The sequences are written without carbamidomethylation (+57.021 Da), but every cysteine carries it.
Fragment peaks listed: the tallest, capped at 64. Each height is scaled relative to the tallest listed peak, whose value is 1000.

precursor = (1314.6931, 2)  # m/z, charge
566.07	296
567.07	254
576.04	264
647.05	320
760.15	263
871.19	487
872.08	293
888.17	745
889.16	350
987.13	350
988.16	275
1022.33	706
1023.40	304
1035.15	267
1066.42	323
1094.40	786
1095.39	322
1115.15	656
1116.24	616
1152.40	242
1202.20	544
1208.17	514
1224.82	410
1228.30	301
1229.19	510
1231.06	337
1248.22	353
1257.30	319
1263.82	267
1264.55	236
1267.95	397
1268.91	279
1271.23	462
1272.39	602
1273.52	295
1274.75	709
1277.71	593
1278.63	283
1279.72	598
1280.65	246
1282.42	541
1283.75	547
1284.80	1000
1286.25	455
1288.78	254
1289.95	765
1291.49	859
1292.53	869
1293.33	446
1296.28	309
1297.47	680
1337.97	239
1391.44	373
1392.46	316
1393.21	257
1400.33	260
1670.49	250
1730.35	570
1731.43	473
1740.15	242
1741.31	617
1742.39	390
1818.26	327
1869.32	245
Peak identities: 1229.19 y11; 1818.26 y16; 1066.42 y19^2+; 1152.40 y21^2+; 1741.31 b16; 1869.32 b17; 1742.39 b16 iso1
Proposed peptide: VLLDGSPESPLEYIQVQIANVESK, probability 99%
Mods: none; Chemical formula: C117H190N28O40; Explained intensity: 10%; Neutral mass: 2627.372 Da

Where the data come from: Proteolysis was carried out with trypsin. Dissociation method: CID. Fragment masses are of low resolution, good to about 0.5 m/z.